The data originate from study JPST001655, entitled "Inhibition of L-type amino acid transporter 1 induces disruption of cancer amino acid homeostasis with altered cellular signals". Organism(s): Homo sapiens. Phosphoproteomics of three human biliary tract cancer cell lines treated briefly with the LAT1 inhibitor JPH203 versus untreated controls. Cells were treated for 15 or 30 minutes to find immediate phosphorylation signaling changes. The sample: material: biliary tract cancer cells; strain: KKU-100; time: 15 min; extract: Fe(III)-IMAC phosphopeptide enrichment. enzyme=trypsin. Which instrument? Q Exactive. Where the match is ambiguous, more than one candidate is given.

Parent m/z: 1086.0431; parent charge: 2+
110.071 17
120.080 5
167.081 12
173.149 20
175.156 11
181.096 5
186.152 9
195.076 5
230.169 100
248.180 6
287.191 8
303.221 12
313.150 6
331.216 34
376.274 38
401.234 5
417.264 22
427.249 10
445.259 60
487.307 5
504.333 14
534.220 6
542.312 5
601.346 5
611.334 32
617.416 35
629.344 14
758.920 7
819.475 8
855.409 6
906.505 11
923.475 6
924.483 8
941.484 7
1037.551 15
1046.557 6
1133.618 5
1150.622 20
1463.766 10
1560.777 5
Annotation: y1 (376.274); y2 (504.333); y3 (617.416); y5 (819.475); y6 (906.505); y8 (1150.622); b1 (331.216); b2 (445.259); b3 (542.312); b4 (629.344); y2-NH3 (487.307); b2-H2O (427.249); b4-H2O (611.334); b7-H3PO4 (923.475); a1 (303.221); a2 (417.264); a4 (601.346); int(PFSSD) (534.220); F immonium (120.080); cleaved tag (230.169)
Proposed peptide: (tmt)-TNPSPT(ph)NPFSSDLQK(tmt)
Match probability: 85%
Other contenders: (tmt)-TNPS(ph)PTNPFSSDLQK(tmt) [15%]
The peaks do not settle the modification site.
Mass error: +0.2 ppm
Matched intensity: 72%
Cleavages seen: 10 of 14
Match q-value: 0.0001
Source protein: Protein numb homolog (NUMB, P49757)
Protein positions: 631-645
Precursor neutral mass: 2170.072 Da
Order taken from the database: P5-N7, P8-F9, S11-D12